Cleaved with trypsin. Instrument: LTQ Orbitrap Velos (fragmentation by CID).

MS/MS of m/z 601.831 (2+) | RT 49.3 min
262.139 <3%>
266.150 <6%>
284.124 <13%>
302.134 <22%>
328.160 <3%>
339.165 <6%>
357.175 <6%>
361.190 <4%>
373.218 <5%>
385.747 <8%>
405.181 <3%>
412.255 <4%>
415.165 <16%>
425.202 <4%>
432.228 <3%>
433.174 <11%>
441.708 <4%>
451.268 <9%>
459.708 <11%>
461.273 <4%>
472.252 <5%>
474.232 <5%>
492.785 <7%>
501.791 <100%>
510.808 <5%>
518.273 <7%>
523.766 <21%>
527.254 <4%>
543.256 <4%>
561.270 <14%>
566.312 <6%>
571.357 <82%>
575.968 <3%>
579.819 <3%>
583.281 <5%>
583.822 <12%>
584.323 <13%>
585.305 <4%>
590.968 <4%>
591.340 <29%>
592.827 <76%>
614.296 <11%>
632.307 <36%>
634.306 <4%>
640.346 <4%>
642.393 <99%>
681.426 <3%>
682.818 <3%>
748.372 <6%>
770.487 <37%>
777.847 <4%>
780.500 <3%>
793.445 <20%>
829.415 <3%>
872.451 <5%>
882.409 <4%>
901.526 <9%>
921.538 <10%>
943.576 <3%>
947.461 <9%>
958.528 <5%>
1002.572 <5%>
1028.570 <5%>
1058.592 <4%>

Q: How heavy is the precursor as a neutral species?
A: Subtract 1.00728 from the m/z and multiply the result by 2: 1201.647 Da.

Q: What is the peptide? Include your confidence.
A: {"AETMKAPSLVR": 0.99}

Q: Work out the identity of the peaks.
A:
mz,ion
501.791,y9 2+
642.393,y6
571.357,y5
592.827,p-H2O 2+
770.487,y7
632.307,b6
302.134,b3
415.165,b4-H2O
561.270,b5
284.124,b3-H2O
614.296,b6-H2O
433.174,b4
901.526,y8
451.268,y8 2+
385.747,y7 2+
492.785,y9-H2O 2+
566.312,y10 2+
1002.572,y9
361.190,int TMK
543.256,b5-H2O
432.228,int TMKA
405.181,a4

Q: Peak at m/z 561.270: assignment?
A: m/z 561.270 represents b5, namely the first 5 residues (AETMK), charge 1+.

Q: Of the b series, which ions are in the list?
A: b3, b4, b5 and b6.